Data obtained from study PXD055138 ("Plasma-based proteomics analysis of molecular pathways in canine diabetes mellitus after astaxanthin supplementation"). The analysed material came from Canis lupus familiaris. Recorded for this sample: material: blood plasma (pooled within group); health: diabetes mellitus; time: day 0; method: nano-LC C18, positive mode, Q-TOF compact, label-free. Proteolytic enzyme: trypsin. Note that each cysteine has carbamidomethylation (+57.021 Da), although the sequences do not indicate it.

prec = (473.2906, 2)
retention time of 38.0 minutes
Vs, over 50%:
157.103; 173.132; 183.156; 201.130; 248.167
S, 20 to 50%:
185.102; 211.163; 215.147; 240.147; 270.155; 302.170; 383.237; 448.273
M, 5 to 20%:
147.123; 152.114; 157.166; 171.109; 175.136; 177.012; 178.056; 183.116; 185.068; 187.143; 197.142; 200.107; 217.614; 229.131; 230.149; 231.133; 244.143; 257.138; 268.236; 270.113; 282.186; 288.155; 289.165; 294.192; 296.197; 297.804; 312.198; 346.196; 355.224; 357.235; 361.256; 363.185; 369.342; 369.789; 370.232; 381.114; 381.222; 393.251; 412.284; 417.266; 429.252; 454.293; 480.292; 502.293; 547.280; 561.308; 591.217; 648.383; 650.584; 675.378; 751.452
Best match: SPITVSITK (99%)
Formula: C42H76N10O14 | Precursor mass error: +13.1 ppm | Intensity explained: 27% | Bonds covered: 4 of 8 | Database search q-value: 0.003 | Neutral mass: 944.567 Da | Order taken from the database: S1-I3, T4-V5, T8-K9
Fragment annotation: a2 = 157.103; y2-H2O = 230.149; y2-NH3 = 231.133; y2 = 248.167; int(TVS) = 288.155; int(SIT) = 302.170; y3 = 361.256; b4-H2O = 381.222; y4 = 448.273; b5-H2O = 480.292; y6 = 648.383